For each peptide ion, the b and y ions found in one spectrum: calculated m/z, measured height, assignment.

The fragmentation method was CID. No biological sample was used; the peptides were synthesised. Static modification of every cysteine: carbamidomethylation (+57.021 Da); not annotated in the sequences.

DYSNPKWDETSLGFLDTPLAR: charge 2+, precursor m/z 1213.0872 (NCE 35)
456.293 13 y4
557.341 77 y5
577.225 2 b5
672.367 14 y6
705.320 3 b6
785.452 21 y7
860.931 2 y15++
891.400 18 b7
924.978 6 y16++
932.520 15 y8
934.921 2 b16++
973.505 98 y17++
989.541 72 y9
1006.427 27 b8
1030.526 13 y18++
1074.042 17 y19++
1090.513 2 b19++
1102.625 23 y10
1135.469 9 b9
1155.574 100 y20++
1189.658 32 y11
1236.517 3 b10
1290.705 32 y12
1323.549 4 b11
1419.748 47 y13
1436.633 13 b12
1493.654 4 b13
1534.775 60 y14
1640.723 7 b14
1720.854 60 y15
1753.807 11 b15
1848.949 6 y16
1868.834 54 b16
1946.002 10 y17
1969.881 5 b17

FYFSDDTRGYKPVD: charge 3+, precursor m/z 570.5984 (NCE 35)
311.139 13 b2
330.166 1 y3
458.261 3 y4
468.251 19 y8++
516.725 1 b8++
525.764 5 y9++
545.239 2 b4
583.278 3 y10++
626.794 21 y11++
700.328 100 y12++
739.341 1 b12++
775.293 3 b6
781.860 7 y13++
788.875 3 b13++

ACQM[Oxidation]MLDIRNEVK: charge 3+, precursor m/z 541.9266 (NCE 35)
232.075 8 b2
246.181 5 y2
360.134 2 b3
379.730 20 y6++
437.243 2 y7++
493.785 3 y8++
568.256 1 b9++
632.823 25 y10++
638.209 1 b5
689.799 9 b11++
696.852 100 y11++
739.333 2 b12++
776.868 3 y12++
866.320 5 b7

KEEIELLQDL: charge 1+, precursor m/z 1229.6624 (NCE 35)
387.187 1 b3
500.271 6 b4
601.356 2 y5
629.314 14 b5
730.398 2 y6
742.398 33 b6
843.482 2 y7
855.482 77 b7
972.525 1 y8
983.541 61 b8
1098.568 100 b9
1101.567 2 y9

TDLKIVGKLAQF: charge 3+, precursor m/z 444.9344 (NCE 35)
166.086 35 y1
217.082 27 b2
286.176 2 b5++
294.145 4 y2
330.166 7 b3
332.195 11 y6++
335.710 27 b6++
364.221 3 b7++
365.182 2 y3
381.729 9 y7++
428.269 11 b8++
438.271 3 y8++
458.261 7 b4
478.266 2 y4
484.811 6 b9++
502.319 6 y9++
520.329 13 b10++
558.861 56 y10++
571.345 24 b5
584.358 100 b11++
606.361 3 y5
616.374 9 y11++
663.382 28 y6
670.413 29 b6
727.435 6 b7
762.451 3 y7
855.530 1 b8
1039.651 1 b10

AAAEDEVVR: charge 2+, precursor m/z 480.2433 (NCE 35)
143.081 7 b2
175.119 37 y1
214.119 8 b3
274.187 14 y2
309.166 4 y5++
343.161 21 b4
373.256 17 y3
373.688 6 y6++
409.206 75 y7++
444.725 21 y8++
458.188 100 b5
502.298 15 y4
587.231 15 b6
617.325 44 y5
686.299 13 b7
746.368 30 y6
785.368 26 b8
817.405 71 y7
888.442 1 y8

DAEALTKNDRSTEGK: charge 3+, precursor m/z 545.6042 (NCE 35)
187.071 9 b2
204.134 4 y2
316.114 8 b3
339.182 2 y6++
365.193 1 b7++
387.151 8 b4
396.696 7 y7++
479.727 1 b9++
500.235 7 b5
517.765 12 y9++
521.257 4 y5
557.778 1 b10++
568.289 37 y10++
601.283 3 b6
624.831 35 y11++
651.818 5 b12++
660.349 100 y12++
677.358 2 y6
716.339 10 b13++
724.871 48 y13++
744.850 3 b14++
760.389 3 y14++
792.385 1 y7

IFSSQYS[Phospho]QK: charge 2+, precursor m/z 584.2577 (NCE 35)
261.160 37 b2
275.171 2 y2
303.120 2 y4++
348.192 10 b3
367.149 13 y5++
410.665 3 y6++
435.224 1 b4
442.170 16 y3
454.181 5 y7++
527.716 13 y8++
563.282 12 b5
605.233 14 y4
726.346 7 b6
733.292 2 y5
820.324 16 y6
907.356 100 y7
1021.403 2 b8
1054.424 5 y8

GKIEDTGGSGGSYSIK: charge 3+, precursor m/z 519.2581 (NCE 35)
186.124 5 b2
260.197 1 y2
299.208 3 b3
322.666 2 b6++
327.676 3 y6++
347.229 14 y3
351.177 2 b7++
356.187 11 y7++
379.688 3 b8++
399.703 15 y8++
423.204 22 b9++
428.250 15 b4
451.714 13 b10++
456.725 3 y10++
480.225 7 b11++
507.249 100 y11++
510.292 21 y4
543.277 12 b5
564.762 6 y12++
597.324 12 y5
605.273 3 b13++
629.283 2 y13++
644.325 5 b6
648.789 2 b14++
654.346 30 y6
685.825 2 y14++
701.346 7 b7
705.331 8 b15++
711.367 24 y7
758.368 8 b8
798.399 3 y8
845.400 7 b9
855.421 1 y9

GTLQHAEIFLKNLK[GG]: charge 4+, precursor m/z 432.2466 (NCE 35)
131.081 1 y1++
159.076 3 b2
261.156 4 y1
292.848 3 y6+++
330.543 3 y7+++
365.235 3 y5++
369.182 2 b7++
397.236 1 y9+++
413.568 48 b11+++
438.769 5 y6++
442.922 7 y10+++
485.609 20 y11+++
489.277 1 b13+++
495.311 4 y7++
499.259 1 b9++
523.303 100 y12+++
556.986 1 y13+++
616.378 3 y4
663.880 1 y10++
676.870 1 b12++
729.462 1 y5
737.358 1 b7

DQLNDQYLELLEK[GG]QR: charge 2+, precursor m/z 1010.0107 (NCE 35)
303.178 6 y2
357.177 4 b3
471.220 6 b4
545.315 52 y3
586.247 9 b5
674.358 100 y4
714.305 6 b6
717.391 2 y10++
774.904 3 y11++
787.442 82 y5
831.926 13 y12++
858.926 5 b13++
877.369 16 b7
888.468 13 y13++
900.526 77 y6
952.497 36 y14++
990.453 13 b8
1029.569 70 y7
1119.495 15 b9
1142.653 64 y8
1232.579 21 b10
1305.716 45 y9
1345.663 16 b11
1433.775 22 y10
1474.706 9 b12
1548.802 13 y11
1662.845 9 y12
1716.844 5 b13
1775.929 2 y13
1844.902 4 b14

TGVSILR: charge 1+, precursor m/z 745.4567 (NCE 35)
258.145 33 b3
288.203 41 y2
345.177 64 b4
401.287 72 y3
458.261 100 b5
488.319 36 y4
571.345 95 b6
587.388 38 y5
644.409 87 y6

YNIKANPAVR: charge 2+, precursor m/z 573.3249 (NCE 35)
175.119 9 y1
274.187 5 y2
278.114 31 b2
278.664 7 y5++
295.668 9 b5++
314.182 6 y6++
345.224 2 y3
378.230 10 y7++
391.198 10 b3
401.216 3 b7++
434.772 15 y8++
442.277 16 y4
486.269 3 b9++
491.793 19 y9++
519.293 4 b4
556.320 100 y5
590.330 4 b5
627.357 62 y6
704.373 6 b6
755.452 37 y7
868.536 11 y8
872.462 2 b8
971.531 10 b9